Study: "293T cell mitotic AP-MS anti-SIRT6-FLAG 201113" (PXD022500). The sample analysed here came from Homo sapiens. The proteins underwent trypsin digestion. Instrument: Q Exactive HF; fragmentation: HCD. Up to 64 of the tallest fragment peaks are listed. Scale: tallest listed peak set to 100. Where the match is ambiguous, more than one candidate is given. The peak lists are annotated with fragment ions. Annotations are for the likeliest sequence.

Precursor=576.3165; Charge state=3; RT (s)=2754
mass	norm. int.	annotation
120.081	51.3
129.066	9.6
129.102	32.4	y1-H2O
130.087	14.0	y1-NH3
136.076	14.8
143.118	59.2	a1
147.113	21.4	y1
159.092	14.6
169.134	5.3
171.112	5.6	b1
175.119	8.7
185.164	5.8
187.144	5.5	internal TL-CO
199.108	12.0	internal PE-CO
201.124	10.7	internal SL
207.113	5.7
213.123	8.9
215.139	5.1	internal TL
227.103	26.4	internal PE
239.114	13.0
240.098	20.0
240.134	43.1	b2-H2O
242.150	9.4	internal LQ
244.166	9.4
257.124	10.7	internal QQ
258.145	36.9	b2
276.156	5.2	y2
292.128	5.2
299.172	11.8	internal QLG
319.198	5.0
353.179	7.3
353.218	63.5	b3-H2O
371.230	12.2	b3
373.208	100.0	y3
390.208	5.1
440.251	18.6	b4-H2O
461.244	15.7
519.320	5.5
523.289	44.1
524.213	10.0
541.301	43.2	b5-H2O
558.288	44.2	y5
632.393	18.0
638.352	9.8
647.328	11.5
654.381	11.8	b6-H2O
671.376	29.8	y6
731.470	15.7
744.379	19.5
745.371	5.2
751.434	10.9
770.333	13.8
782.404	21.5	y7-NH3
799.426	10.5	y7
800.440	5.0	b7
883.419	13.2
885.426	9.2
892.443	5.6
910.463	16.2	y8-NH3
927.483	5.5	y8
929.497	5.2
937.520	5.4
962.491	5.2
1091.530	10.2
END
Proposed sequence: (cam)-ISLSTLQQQLGQPEK - 75%; anything else - 25%